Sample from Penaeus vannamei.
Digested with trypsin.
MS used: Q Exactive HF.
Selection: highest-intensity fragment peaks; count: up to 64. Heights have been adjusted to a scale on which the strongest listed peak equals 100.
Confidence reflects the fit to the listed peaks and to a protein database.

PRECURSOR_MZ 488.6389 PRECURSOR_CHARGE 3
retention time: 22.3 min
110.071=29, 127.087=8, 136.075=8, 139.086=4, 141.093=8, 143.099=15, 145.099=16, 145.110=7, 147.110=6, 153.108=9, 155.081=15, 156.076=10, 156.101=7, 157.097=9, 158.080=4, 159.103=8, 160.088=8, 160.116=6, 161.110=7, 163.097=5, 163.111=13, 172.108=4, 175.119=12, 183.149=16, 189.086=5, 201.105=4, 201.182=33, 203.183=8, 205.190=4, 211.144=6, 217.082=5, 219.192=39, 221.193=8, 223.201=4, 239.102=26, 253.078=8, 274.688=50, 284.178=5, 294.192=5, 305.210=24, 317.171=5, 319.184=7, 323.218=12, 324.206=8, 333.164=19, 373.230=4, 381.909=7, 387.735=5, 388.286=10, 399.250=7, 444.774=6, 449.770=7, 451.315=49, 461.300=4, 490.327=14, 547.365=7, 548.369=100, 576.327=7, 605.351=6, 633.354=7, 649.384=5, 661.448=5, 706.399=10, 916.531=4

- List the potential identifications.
  TDK(itraq8)GPLPK(itraq8), confident

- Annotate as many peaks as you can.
  189.086 = a2 | 217.082 = b2 | 274.688 = y2++ | 305.210 = cleaved tag | 449.770 = b6-H2O++ | 451.315 = y1 | 548.369 = y2 | 605.351 = int(DK(itraq8)G) | 649.384 = b3 | 661.448 = y3 | 706.399 = b4 | 916.531 = b6

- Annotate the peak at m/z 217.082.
  m/z 217.082 is identified as b2, representing the first 2 residues (TD), charge 1+.

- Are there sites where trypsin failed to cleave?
  1, located after K3.